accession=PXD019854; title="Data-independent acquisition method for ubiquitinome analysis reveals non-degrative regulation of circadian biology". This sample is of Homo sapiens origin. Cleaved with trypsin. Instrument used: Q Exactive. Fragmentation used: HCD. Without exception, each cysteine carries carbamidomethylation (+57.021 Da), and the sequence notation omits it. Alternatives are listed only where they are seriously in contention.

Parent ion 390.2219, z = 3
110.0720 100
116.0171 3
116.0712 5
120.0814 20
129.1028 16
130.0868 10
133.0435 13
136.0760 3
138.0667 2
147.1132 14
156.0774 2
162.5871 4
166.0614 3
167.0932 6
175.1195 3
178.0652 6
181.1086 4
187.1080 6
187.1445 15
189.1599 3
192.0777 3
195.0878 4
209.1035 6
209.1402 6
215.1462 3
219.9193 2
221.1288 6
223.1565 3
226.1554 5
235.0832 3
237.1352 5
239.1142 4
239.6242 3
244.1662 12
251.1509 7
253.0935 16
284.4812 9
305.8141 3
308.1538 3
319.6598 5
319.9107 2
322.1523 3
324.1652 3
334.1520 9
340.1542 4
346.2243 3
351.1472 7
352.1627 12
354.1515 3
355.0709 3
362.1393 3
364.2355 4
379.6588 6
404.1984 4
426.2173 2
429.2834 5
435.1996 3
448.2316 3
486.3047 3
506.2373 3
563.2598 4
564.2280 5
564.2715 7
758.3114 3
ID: HLIFGDPK(gg)K - 65%; alternatively HLIFGDK(gg)PK - 10%
Observed mass: 1167.644 Da
Peak annotations for the first candidate:
- y1 +K, 147.1132
- y3 +PK(gg), 486.3047
- b2 +HL, 251.1509
- b3 +I, 364.2355
- y1-18, 129.1028
- y1-17, 130.0868
- b3-18, 346.2243
- a2, 223.1565
- imm H, 110.0720
- imm F, 120.0814
Probably mixed in: HDVM(ox)AHVHTFGHCCPK/5 at m/z 390.57, with y2 244.1662, b2 253.0935, b3 352.1627, y3 404.1984, y4 564.2280, y6 758.3114